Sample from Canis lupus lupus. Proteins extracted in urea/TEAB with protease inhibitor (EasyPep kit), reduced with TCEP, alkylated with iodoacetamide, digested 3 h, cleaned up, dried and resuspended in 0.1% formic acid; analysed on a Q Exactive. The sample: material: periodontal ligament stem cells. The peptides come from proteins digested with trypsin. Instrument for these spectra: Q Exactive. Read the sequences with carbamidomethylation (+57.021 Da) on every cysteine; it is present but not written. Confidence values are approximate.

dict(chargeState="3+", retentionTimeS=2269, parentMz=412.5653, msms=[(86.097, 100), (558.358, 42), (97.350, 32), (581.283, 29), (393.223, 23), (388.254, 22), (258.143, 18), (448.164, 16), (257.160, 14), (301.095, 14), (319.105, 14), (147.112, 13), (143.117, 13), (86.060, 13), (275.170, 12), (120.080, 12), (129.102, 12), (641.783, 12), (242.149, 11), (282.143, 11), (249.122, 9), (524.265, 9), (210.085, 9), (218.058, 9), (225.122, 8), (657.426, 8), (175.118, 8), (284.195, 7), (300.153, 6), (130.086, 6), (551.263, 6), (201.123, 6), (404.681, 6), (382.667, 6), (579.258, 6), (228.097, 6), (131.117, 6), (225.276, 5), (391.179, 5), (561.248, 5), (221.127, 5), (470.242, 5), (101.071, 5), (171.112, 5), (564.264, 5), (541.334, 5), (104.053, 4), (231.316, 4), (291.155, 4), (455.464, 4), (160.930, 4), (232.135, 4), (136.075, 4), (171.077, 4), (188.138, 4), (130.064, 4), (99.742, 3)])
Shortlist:
1. GCTFLVGLIQK (almost certain, 99%)
Modifications: only the fixed ones
Molecular formula: C56H94N14O15S
Theoretical neutral mass: 1234.6744 Da
Precursor error: -0.2 ppm
Matched intensity: 61%
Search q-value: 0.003
Protein's organism: Canis lupus
Order not fixed by the main ion series: G1-C2, F4-L5, G7-L8
Peaks accounted for:
86.10: imm. L/I
558.36: y5
388.25: y3
258.14: y2-NH3
448.16: b4-H2O
257.16: y2-H2O
301.10: b3-H2O
319.11: b3
147.11: y1
143.12: internal GL-CO
275.17: y2
120.08: imm. F
129.10: y1-H2O
242.15: internal IQ
249.12: internal TF
218.06: b2
657.43: y6
284.20: internal GLI
130.09: y1-NH3
551.26: a5
579.26: b5
561.25: b5-H2O
221.13: internal TF-CO
101.07: imm. Q
171.11: internal GL
541.33: y5-NH3